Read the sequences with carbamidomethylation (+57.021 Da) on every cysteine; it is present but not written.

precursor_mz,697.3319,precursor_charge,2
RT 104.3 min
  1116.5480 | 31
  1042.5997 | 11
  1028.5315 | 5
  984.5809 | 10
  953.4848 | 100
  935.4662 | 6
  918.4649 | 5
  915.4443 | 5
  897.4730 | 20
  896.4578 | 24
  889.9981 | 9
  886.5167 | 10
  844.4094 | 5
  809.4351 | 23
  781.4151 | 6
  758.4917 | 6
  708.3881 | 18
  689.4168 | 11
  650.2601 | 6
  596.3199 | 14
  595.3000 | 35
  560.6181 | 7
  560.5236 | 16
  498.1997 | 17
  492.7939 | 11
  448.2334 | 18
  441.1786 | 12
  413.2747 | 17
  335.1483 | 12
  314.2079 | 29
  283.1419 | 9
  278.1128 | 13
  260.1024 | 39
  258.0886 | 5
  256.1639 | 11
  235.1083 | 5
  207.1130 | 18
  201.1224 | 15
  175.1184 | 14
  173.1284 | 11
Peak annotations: 175.1184 is y1+ +R, 335.1483 is y2+ +C, 448.2334 is y3+ +L, 595.3000 is y4+ +F, 708.3881 is y5+ +L, 809.4351 is y6+ +T, 896.4578 is y7+ +S, 953.4848 is y8+ +G, 1116.5480 is y9+ +Y, 278.1128 is b2+ +(+43.01)-SF, 441.1786 is b3+ +Y, 498.1997 is b4+ +G, 935.4662 is y8-H2O+, 260.1024 is b2-H2O+
Proposed peptide: (+43.01)-SFYGSTLFLCR - 0.99
Molecular formula: C63H92N16O18S
Calculated monoisotopic mass: 1392.6496 Da
Matched intensity: 57%
Bond coverage: 9 of 10
Protein match: Fatty acid synthase (FASN, P49327)
Protein positions: 1394-1404
Taxon: Homo sapiens
Observed mass: 1392.649 Da

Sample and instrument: Taxonomy: Homo sapiens. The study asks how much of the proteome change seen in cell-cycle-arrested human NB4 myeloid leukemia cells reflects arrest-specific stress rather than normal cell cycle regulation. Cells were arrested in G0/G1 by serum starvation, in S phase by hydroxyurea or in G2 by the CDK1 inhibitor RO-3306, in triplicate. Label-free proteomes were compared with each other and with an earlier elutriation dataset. The sample: strain: NB4; material: cells; medium: RPMI-1640; method: label-free nanoLC-MS/MS, Q Exactive, Top10 HCD. Protease for the digest: trypsin. Fragmentation = HCD.